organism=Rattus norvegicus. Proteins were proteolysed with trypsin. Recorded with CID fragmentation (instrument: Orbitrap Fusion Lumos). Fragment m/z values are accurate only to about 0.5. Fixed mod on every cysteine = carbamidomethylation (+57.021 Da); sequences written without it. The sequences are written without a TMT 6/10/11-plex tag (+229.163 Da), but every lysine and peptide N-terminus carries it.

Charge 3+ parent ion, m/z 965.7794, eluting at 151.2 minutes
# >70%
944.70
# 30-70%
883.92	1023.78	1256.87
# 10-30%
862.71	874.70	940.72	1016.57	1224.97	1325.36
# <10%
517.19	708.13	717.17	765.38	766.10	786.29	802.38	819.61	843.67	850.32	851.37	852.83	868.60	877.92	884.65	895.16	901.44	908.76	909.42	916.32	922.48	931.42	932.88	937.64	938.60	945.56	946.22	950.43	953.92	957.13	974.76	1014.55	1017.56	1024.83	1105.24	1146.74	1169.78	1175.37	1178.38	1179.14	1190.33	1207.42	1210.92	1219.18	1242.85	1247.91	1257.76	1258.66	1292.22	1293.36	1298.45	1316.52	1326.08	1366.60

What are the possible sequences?
ASEVGEVDLERDSSLGGDYM[Oxidation]GVHPM, probability 98%

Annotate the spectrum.
y7 (850.32); y13 (1366.60); y15++ (819.61); y16++ (883.92); y17++ (940.72); b6 (802.38); b7 (901.44); b8 (1016.57); b12++ (765.38); b16++ (937.64); b18++ (1023.78); b19++ (1105.24); b22++ (1256.87); b23++ (1325.36); y7 iso1 (851.37); b8 iso1 (1017.56)